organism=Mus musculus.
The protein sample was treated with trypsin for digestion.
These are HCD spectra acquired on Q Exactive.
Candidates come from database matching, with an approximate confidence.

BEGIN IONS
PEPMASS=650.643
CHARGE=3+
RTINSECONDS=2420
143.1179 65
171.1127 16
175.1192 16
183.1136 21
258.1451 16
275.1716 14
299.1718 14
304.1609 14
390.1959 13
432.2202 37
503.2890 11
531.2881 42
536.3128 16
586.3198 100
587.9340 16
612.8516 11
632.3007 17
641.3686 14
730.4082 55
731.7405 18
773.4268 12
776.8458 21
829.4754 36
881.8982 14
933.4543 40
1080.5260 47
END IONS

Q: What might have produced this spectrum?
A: AVQVDDNQFC(cam)K(gg)VQER 0.99

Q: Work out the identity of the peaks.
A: 175.1192 (y1) | 304.1609 (y2) | 432.2202 (y3) | 531.2881 (y4) | 773.4268 (y5) | 933.4543 (y6) | 1080.5260 (y7) | 776.8458 (y11 2+) | 171.1127 (b2) | 299.1718 (b3) | 881.8982 (y13-NH3 2+) | 143.1179 (a2)

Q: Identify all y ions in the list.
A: y1, y2, y3, y4, y5, y6, y7 and y11.

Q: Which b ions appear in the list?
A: b2 and b3.